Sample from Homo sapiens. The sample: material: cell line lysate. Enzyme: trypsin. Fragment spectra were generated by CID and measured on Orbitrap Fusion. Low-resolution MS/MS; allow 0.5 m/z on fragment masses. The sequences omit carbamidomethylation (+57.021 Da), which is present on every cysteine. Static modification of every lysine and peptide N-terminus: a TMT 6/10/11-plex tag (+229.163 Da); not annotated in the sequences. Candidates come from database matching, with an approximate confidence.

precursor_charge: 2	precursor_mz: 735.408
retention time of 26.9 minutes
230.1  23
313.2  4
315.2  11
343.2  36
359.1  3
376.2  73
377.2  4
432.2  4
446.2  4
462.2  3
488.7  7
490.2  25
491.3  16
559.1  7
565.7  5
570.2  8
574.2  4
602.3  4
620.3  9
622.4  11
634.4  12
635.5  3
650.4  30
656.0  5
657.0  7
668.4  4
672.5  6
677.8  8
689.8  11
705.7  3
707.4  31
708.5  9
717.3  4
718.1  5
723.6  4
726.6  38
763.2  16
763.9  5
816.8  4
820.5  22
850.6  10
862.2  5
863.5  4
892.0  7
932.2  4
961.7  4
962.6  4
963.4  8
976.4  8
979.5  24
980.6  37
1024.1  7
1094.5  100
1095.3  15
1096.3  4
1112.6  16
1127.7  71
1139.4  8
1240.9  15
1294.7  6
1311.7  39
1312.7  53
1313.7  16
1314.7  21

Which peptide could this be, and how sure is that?
LFCLSEDK
P(correct): 99%
Next best: none

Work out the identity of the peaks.
- a1, 315.2
- b1, 343.2
- y1, 376.2
- y1 isotope, 377.2
- b2, 490.2
- y2, 491.3
- y3-H2O, 602.3
- y3, 620.3
- a3, 622.4
- b3, 650.4
- y4, 707.4
- y4 isotope, 708.5
- prec-H2O++, 726.6
- y5, 820.5
- b5, 850.6
- y6-NH3, 963.4
- b6, 979.5
- y6, 980.6
- b7, 1094.5
- b7 isotope, 1095.3
- y7, 1127.7

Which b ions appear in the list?
b1, b2, b3, b5, b6 and b7.

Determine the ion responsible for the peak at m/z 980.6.
Identity of m/z 980.6: y6 - the last 6 residues (CLSEDK), charge 1+.